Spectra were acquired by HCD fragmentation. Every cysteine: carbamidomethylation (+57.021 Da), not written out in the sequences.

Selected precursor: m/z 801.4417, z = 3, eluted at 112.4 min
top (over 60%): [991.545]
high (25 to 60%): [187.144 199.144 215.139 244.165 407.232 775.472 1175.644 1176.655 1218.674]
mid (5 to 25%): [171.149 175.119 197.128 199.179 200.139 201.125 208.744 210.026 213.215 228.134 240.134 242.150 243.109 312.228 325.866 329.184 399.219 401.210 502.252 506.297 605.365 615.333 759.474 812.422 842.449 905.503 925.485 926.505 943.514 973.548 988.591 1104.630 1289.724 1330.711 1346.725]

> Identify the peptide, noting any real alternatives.
LTADTILNTLQNISEGLVVYPK
Confidence: confident

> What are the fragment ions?
171.15 = VV-CO internal; 187.14 = a2; 197.13 = b2-H2O; 199.14 = VV internal; 200.14 = LN-CO internal; 201.13 = IS internal; 215.14 = b2; 228.13 = LN internal; 242.15 = LQ internal; 243.11 = QN internal; 244.17 = y2; 312.23 = LVV internal; 329.18 = LNT internal; 401.21 = b4; 407.23 = y3; 502.25 = b5; 506.30 = y4; 605.37 = y5; 615.33 = b6; 775.47 = y7; 842.45 = b8; 943.51 = b9; 973.55 = y9-H2O; 991.55 = y9; 1104.63 = y10; 1218.67 = y11; 1346.73 = y12

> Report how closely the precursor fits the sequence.
We calculate m/z 801.4441, so the error is -3.0 ppm.

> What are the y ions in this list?
y2, y3, y4, y5, y7, y9, y10, y11 and y12.